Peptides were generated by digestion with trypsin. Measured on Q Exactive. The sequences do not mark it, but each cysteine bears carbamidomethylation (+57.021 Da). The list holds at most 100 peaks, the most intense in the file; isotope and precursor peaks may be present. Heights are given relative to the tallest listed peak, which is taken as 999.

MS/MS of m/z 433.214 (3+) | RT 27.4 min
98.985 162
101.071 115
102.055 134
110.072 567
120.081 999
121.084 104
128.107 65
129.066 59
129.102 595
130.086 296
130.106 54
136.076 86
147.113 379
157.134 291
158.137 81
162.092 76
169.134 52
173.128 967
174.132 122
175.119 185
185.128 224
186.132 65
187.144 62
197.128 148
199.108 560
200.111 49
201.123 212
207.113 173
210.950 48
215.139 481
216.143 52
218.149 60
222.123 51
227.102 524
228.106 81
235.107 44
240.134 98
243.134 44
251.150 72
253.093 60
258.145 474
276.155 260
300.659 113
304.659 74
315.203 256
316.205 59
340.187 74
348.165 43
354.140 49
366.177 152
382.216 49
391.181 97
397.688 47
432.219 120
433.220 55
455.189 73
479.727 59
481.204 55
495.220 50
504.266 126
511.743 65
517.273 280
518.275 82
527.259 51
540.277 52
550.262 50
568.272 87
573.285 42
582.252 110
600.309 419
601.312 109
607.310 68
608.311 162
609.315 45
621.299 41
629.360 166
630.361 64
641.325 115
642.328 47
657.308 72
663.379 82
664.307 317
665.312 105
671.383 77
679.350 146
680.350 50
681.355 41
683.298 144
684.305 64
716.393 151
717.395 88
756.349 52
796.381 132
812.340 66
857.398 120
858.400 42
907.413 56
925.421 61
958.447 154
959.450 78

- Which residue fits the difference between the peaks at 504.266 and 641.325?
  Taking the difference yields 137.059, in agreement with histidine (H), residue mass 137.059.

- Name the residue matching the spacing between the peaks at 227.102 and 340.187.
  The interval measures 113.085 and matches leucine or isoleucine (L/I), residue mass 113.084.

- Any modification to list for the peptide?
  No.

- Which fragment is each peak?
  147.113 [y(1) +K] | 276.155 [y(2) +E] | 391.181 [y(3) +D] | 504.266 [y(4) +L] | 641.325 [y(5) +H] | 756.349 [y(6) +D] | 857.398 [y(7) +T] | 958.447 [y(8) +T] | 479.727 [y(8) 2+] | 227.102 [b(2) +PE] | 340.187 [b(3) +I] | 657.308 [b(6) +TTD] | 397.688 [b(7) 2+ +H] | 511.743 [b(9) 2+ +LD] | 129.102 [y(1)-H2O] | 130.086 [y(1)-NH3] | 258.145 [y(2)-H2O] | 527.259 [y(9)-H2O 2+] | 199.108 [a(2)] | 354.140 [internal TDH] | 366.177 [internal DHL] | 455.189 [internal TTDH] | 481.204 [internal DHLD] | 495.220 [internal HLDE] | 102.055 [Imm-E] | 110.072 [Imm-H] | 130.106 [y(1)-H2O M+1] | 200.111 [a(2) M+1] | 228.106 [b(2) M+1] | 642.328 [y(5) M+1] | 858.400 [y(7) M+1] | 959.450 [y(8) M+1]

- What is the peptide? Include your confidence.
  PEITTDHLDEK
P(correct): 99%

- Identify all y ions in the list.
  y1, y2, y3, y4, y5, y6, y7 and y8.

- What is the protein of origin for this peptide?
  isopentenyl-diphosphate Delta-isomerase (idi1, A0A8P4G3Q9), residues 102 to 112.

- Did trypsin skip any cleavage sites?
  None present.